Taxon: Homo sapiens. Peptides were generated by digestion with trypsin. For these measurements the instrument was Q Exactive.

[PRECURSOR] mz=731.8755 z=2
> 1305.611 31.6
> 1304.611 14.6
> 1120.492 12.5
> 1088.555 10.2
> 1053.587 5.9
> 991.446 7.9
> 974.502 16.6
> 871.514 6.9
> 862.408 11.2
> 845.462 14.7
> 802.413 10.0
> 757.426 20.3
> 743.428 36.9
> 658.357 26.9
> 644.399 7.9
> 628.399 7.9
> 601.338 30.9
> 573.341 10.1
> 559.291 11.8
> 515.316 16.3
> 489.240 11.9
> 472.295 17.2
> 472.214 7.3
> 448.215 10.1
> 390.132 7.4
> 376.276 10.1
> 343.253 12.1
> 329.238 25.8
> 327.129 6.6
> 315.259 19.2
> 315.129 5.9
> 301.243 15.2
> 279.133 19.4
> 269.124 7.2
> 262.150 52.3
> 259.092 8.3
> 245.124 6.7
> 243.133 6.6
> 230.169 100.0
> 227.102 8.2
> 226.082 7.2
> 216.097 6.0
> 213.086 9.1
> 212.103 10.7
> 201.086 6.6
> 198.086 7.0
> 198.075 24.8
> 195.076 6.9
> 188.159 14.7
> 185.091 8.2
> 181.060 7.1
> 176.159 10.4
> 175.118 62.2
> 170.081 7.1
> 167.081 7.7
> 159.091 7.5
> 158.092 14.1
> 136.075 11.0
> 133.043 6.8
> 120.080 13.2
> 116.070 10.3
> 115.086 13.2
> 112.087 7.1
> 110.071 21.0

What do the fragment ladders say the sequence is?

Charge 2+ and m/z 731.8755 put the neutral mass of the precursor at 1461.736 Da.

y series, C-terminal residue first, counted from water plus a proton (19.018):
y1 175.118: +156.100 = R
y ion 489.240: +314.122 = a gap that could be Q + W
y ion 862.408: +373.168 = residues left unassigned
y ion 991.446: +129.038 = E
y ion 1120.492: +129.046 = E
Difference between MH+ and the last y ion: 342.25 = L/I with the terminal +229.16

b series, reading in from the N-terminus, initial value a proton (1.007):
b1 343.253: +342.246 = L/I with the terminal +229.16
b2 472.295: +129.042 = E
b3 601.338: +129.043 = E
b5 845.462: +244.124 = a gap that could be F + P, or L/I + M
b6 974.502: +129.040 = E
b7 1088.555: +114.053 = N
Last b ion to whole peptide (MH+, less water): 356.18 = residues left unassigned

Between the cleavages of b 1088.555 and y 175.118, by the precursor mass: 200.08 = a gap that could be A + E

What the steps support is [TMT6plex]-LEE(244.124 Da)EN(200.08 Da)R; they leave the rest open. Leu and Ile weigh the same, so both are written L.

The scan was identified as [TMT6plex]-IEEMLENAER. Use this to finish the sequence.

- ML: calculated 244.125, observed 244.124
- AE: calculated 200.080, observed 200.08
Total: 1461.734 Da calculated, 1461.736 Da from the precursor.

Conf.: 99%
Identified fragments:
- 112.087: imm R-NH3
- 158.092: y1-NH3
- 175.118: y1
- 230.169: tag ion
- 315.129: internal-ENA
- 315.259: a1
- 343.253: b1
- 390.132: internal-EEM
- 472.214: y4-NH3
- 472.295: b2
- 489.240: y4
- 573.341: a3
- 601.338: b3
- 845.462: b5
- 862.408: y7
- 974.502: b6
- 991.446: y8
- 1088.555: b7
- 1120.492: y9